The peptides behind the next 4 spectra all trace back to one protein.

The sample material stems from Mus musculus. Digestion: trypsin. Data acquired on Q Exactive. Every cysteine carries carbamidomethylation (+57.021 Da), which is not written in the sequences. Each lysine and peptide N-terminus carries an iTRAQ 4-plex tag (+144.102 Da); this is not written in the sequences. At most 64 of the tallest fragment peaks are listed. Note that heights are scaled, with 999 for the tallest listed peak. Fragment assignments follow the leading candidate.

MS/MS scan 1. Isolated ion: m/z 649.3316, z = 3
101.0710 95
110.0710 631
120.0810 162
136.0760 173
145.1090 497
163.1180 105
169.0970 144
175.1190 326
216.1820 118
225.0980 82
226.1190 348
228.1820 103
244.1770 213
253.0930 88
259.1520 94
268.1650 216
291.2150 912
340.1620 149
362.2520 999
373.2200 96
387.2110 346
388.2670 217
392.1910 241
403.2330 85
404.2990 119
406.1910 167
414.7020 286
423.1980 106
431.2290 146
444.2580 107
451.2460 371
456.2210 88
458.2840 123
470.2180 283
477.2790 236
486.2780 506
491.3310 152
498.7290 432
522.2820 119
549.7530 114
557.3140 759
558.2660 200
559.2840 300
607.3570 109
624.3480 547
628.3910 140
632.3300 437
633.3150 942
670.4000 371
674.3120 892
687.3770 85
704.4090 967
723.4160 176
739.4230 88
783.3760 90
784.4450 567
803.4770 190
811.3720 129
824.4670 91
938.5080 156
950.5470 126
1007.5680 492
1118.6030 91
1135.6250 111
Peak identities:
175.1190  y1 +R
607.3570  y5
704.4090  y6 +P
803.4770  y7 +V
950.5470  y8 +F
1007.5680  y9 +G
1135.6250  y10 +Q
244.1770  b1 +V
373.2200  b2 +E
444.2580  b3 +A
559.2840  b4 +D
674.3120  b5 +D
811.3720  b6 +H
406.1910  b6 2+
470.2180  b7 2+ +Q
498.7290  b8 2+ +G
687.3770  y6-NH3
1118.6030  y10-NH3
216.1820  a1
783.3760  a6
268.1650  int VPA
431.2290  int PAVY
101.0710  Q immonium
110.0710  H immonium
120.0810  F immonium
136.0760  Y immonium
145.1090  whole tag
Proposed peptide: VEADDHQGFVPAVYVR [confident, 99%]

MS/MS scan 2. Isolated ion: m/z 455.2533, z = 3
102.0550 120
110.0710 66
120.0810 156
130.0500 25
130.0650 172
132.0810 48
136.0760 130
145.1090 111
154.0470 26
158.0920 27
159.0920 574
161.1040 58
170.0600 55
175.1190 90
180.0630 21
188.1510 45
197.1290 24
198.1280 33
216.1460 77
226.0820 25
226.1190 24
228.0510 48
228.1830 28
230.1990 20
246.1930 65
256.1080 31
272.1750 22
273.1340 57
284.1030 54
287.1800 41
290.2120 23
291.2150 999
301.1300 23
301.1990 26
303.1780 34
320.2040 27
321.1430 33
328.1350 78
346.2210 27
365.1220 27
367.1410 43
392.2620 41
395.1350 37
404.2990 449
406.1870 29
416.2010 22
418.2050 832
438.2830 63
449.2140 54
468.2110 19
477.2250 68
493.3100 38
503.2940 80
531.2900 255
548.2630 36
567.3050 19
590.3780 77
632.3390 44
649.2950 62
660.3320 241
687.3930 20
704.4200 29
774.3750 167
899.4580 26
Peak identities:
291.2150  y1 +K
404.2990  y2 +I
590.3780  y3 +W
704.4200  y4 +N
216.1460  b1 +A
303.1780  b2 +S
418.2050  b3 +D
531.2900  b4 +L
660.3320  b5 +E
774.3750  b6 +N
287.1800  y3-NH3 2+
687.3930  y4-NH3
188.1510  a1
503.2940  a4
632.3390  a5
273.1340  int NW-CO
301.1300  int NW
102.0550  E immonium
159.0920  W immonium
145.1090  whole tag
Proposed peptide: ASDLENWIK [confident, 99%]

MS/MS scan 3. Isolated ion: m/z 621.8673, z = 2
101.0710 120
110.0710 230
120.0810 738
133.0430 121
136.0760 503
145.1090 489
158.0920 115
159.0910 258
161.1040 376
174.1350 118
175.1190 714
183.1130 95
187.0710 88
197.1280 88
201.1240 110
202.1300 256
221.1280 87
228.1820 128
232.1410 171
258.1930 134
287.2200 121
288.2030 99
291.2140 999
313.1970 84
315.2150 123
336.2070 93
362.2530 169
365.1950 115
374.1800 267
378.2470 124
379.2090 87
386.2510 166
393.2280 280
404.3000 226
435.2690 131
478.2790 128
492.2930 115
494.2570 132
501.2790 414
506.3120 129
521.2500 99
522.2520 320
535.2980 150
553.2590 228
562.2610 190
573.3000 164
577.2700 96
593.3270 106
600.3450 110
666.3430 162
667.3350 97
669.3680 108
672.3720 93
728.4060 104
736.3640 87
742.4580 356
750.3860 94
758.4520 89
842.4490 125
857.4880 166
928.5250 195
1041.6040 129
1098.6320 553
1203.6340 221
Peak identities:
175.1190  y1 +R
288.2030  y2 +L
742.4580  y6
857.4880  y7 +D
928.5250  y8 +A
1041.6040  y9 +L
202.1300  b1 +G
315.2150  b2 +L
386.2510  b3 +A
501.2790  b4 +D
600.3450  b5 +V
728.4060  b6 +Q
842.4490  b7 +N
158.0920  y1-NH3
174.1350  a1
287.2200  a2
101.0710  Q immonium
145.1090  whole tag
Proposed peptide: GLADVQNLLR [confident, 99%]

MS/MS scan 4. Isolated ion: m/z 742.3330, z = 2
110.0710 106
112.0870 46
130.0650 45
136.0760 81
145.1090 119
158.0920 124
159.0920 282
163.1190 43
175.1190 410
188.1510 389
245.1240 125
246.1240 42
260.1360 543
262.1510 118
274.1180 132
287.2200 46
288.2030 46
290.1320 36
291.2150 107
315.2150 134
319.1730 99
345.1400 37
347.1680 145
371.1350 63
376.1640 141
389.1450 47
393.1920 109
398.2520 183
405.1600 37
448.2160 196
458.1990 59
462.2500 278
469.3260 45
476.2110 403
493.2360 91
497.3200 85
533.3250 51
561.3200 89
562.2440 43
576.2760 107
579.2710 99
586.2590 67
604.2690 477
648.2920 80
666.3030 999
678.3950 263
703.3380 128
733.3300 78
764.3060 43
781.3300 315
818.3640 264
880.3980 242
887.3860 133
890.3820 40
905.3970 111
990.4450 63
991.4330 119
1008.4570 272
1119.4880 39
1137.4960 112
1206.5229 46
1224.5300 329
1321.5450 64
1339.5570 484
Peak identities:
175.1190  y1 +R
262.1510  y2 +S
393.1920  y3 +M
579.2710  y4 +W
666.3030  y5 +S
781.3300  y6 +D
880.3980  y7 +V
1008.4570  y8 +Q
1137.4960  y9 +E
1224.5300  y10 +S
260.1360  b1 +D
347.1680  b2 +S
476.2110  b3 +E
604.2690  b4 +Q
703.3380  b5 +V
818.3640  b6 +D
905.3970  b7 +S
158.0920  y1-NH3
245.1240  y2-NH3
376.1640  y3-NH3
562.2440  y4-NH3
648.2920  y5-H2O
764.3060  y6-NH3
990.4450  y8-H2O
991.4330  y8-NH3
1119.4880  y9-H2O
1206.5229  y10-H2O
458.1990  b3-H2O
586.2590  b4-H2O
887.3860  b7-H2O
319.1730  a2
448.2160  a3
576.2760  a4
733.3300  p-H2O 2+
246.1240  int SW-CO
274.1180  int SW
345.1400  int SEQ
371.1350  int DSW-H2O
389.1450  int DSW
405.1600  int SWM
112.0870  R-NH3 immonium
159.0920  W immonium
145.1090  whole tag
Proposed peptide: DSEQVDSWMSR [confident, 99%]

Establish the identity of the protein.
Spectrin alpha chain, erythrocytic 1 (Spta1, P08032).